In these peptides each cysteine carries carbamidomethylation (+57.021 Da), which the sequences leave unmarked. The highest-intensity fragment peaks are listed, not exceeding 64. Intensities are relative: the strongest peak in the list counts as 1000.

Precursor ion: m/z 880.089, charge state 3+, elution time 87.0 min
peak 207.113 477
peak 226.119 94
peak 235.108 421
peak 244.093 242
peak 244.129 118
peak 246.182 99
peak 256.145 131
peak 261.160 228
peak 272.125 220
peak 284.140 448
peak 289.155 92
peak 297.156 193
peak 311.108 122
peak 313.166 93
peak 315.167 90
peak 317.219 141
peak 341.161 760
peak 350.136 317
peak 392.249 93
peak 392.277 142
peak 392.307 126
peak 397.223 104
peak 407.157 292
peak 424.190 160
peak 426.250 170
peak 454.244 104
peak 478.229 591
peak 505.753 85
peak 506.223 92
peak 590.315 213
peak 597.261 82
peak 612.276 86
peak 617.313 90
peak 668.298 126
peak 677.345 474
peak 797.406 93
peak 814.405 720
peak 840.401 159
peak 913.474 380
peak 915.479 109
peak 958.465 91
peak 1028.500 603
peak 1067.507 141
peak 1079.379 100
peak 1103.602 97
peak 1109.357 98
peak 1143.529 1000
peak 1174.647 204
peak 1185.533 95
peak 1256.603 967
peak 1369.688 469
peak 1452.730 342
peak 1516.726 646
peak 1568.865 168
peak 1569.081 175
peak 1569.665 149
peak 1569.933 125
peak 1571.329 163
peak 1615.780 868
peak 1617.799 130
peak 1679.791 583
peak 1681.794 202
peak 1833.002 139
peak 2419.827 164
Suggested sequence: YADGVGPWIYM(ox)LIDDVHSSADAVK (high)
Calculated mass: 2637.2421 Da
Share of listed intensity explained: 69%
Source protein: glycerophosphodiester phosphodiesterase (glpQ, A0AAE6IW36)
Location: 268-291
Precursor neutral mass: 2637.245 Da
Stretches of unproven order: Y1-A2, G6-I9, S19-D21, V23-K24
Assigned peaks:
- a2, 207.113
- b2, 235.108
- ADG internal, 244.093
- y2, 246.182
- PW-CO internal, 256.145
- DGV internal, 272.125
- PW internal, 284.140
- YM(ox) internal, 311.108
- y3, 317.219
- GPW internal, 341.161
- b3, 350.136
- PWI internal, 397.223
- b4, 407.157
- IYM(ox) internal, 424.190
- GPWI internal, 454.244
- a5, 478.229
- y10-H2O++, 505.753
- b5, 506.223
- y6, 590.315
- y7, 677.345
- y8, 814.405
- y15++, 840.401
- y9, 913.474
- y10, 1028.500
- y11, 1143.529
- y12, 1256.603
- y13, 1369.688
- y14-CH4SO, 1452.730
- y14, 1516.726
- y15, 1679.791

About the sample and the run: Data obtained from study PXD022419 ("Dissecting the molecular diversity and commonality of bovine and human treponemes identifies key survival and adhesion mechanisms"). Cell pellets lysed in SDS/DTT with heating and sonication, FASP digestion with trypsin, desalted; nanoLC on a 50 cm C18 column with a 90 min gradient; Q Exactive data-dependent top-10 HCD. Experimental condition: organism: Treponema phagedenis; material: cell pellet. Proteins were digested with trypsin. The experiment used Q Exactive as its mass spectrometer.